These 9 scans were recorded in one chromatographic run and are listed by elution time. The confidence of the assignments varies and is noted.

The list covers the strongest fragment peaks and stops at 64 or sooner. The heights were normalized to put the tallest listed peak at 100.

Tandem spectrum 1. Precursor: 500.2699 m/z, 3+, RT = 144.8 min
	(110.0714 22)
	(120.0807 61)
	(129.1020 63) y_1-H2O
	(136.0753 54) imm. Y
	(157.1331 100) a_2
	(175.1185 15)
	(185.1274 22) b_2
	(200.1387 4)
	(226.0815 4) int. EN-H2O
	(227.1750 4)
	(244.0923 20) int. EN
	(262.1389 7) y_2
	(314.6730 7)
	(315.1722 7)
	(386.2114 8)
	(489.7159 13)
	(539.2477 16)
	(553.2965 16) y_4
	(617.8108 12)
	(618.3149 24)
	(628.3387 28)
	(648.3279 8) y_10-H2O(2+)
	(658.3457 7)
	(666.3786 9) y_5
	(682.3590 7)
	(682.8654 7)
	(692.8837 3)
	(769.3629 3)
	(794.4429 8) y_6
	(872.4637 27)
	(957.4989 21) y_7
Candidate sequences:
1) ALENLYQIYKDK as its M+1 isotope: firm
Modifications: none
Bond coverage: 6 of 11
Precursor neutral mass: 1497.788 Da (M+1 peak)
Residues whose order the peaks leave open: A1-L2, E3-L5, Y9-K10, D11-K12

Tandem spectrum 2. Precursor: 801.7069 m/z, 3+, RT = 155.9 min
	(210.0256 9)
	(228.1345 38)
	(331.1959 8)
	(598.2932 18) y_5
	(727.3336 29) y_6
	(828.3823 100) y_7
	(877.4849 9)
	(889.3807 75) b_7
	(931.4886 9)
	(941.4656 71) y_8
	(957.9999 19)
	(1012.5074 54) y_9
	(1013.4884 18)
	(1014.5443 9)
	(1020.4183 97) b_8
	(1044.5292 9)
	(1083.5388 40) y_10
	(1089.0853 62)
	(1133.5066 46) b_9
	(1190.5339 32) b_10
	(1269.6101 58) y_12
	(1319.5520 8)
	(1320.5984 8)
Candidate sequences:
1) GFRYSYDMLGEAALTEHDAQK as its M+1 isotope: firm
Modifications: none
Bond coverage: 10 of 20
Precursor neutral mass: 2402.099 Da (M+1 peak)
Residues whose order the peaks leave open: G1-D7, H17-K21

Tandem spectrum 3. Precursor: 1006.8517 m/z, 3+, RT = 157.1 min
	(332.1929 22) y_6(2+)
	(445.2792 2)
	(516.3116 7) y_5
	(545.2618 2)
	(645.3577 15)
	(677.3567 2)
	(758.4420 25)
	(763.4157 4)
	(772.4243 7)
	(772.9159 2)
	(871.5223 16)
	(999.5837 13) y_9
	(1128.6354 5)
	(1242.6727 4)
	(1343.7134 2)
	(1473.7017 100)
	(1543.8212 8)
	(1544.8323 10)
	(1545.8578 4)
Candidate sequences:
1) GAKPEMIELADTVTEMGMIKHAFQAGIK as its M+2 isotope: tentative
Precursor neutral mass: 3017.533 Da (M+2 peak)

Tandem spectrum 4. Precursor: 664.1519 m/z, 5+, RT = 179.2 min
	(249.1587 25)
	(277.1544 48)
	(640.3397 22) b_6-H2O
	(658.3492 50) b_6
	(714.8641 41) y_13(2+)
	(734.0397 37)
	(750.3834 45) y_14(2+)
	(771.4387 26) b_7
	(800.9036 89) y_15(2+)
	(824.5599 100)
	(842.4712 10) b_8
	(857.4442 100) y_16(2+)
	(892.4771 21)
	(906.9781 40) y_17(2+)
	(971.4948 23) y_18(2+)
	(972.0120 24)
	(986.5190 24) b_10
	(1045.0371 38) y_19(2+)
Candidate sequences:
1) REGITTLASGLQFEVLTAGEGAKPTREDNVR as its M+1 isotope: good
Modifications: none
Bond coverage: 11 of 30
Precursor neutral mass: 3315.723 Da (M+1 peak)
Residues whose order the peaks leave open: R1-T6, S9-G10, L11-Q12, G19-R31

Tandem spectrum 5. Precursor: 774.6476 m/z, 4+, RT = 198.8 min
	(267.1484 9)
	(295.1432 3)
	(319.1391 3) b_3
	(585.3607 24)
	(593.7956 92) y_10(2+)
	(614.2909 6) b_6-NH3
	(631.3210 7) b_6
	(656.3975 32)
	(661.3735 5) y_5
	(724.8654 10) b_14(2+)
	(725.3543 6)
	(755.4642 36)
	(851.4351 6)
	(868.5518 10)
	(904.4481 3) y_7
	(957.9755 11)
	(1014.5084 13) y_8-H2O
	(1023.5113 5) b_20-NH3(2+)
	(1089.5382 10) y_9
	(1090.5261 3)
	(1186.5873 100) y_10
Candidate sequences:
1) FGNVNVAATAKPYDYLAIPGQNEWNLTK as its M+1 isotope: good
Modifications: none
Bond coverage: 7 of 27
Precursor neutral mass: 3094.561 Da (M+1 peak)
Residues whose order the peaks leave open: F1-N3, V4-V6, A7-D14, Y15-I18, G20-Q21, N22-E23, W24-K28

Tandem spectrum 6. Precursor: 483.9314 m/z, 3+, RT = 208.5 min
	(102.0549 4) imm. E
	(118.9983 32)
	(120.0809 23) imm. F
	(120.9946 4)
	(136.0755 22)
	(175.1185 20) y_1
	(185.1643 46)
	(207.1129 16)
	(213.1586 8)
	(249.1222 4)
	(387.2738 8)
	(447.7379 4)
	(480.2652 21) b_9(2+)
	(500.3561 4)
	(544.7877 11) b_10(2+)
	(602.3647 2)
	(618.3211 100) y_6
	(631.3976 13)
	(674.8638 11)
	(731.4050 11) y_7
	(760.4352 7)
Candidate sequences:
1) RFVSDLLAGESVR as its M+1 isotope: fair
Precursor neutral mass: 1448.772 Da (M+1 peak)

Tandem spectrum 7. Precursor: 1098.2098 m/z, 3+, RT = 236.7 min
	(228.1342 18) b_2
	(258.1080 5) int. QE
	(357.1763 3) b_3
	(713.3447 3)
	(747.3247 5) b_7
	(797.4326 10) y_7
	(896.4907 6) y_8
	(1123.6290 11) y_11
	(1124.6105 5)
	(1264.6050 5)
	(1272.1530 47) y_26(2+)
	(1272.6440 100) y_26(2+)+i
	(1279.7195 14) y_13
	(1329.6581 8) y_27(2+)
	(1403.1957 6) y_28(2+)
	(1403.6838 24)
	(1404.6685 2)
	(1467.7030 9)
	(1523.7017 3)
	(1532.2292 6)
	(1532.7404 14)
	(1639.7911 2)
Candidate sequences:
1) VQEGAFDPGAETNAMHAANVGVGAVVGFVGYVR as its M+3 isotope: good
Modifications: none
Bond coverage: 9 of 32
Precursor neutral mass: 3291.608 Da (M+3 peak)
Residues whose order the peaks leave open: V1-Q2, G4-A5, P8-V20, G21-V22, G23-V25, G27-R33

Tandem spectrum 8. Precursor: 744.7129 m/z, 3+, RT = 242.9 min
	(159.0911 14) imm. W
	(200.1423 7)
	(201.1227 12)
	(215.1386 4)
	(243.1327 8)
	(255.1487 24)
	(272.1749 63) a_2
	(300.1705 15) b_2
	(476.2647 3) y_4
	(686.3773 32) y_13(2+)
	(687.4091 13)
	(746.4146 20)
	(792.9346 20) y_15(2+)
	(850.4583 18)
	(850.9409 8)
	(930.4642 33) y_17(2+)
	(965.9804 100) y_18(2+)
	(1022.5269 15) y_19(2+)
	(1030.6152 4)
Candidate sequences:
1) WLAC[Carbamidomethyl]DNVAQVAAAIRDMAVR as its M+2 isotope: good
Modifications: carbamidomethylation on C4
Bond coverage: 6 of 19
Precursor neutral mass: 2231.117 Da (M+2 peak)
Residues whose order the peaks leave open: C4-D5, N6-V7, A8-D16, M17-R20

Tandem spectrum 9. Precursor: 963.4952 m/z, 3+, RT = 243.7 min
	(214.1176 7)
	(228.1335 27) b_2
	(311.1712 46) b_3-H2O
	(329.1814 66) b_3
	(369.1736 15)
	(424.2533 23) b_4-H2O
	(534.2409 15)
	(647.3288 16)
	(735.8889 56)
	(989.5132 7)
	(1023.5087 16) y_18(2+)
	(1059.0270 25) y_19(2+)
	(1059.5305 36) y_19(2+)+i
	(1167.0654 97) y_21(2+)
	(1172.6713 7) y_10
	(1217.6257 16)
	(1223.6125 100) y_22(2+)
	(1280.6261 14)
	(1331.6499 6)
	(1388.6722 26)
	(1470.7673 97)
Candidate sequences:
1) LNTIISEAC[Carbamidomethyl]EGLAEVDGDLIQRETLK as its M+1 isotope: tentative
2) LNTIISEAC[Carbamidomethyl]EGLAEVDGELIQRDTLK as its M+1 isotope: tentative
The evidence is split between these peptides.
Precursor neutral mass: 2887.464 Da (M+1 peak)

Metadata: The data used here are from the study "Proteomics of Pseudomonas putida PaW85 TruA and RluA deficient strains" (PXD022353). Sample species: Pseudomonas putida KT2440. The protease used was trypsin. Analysis was carried out on LTQ Orbitrap XL.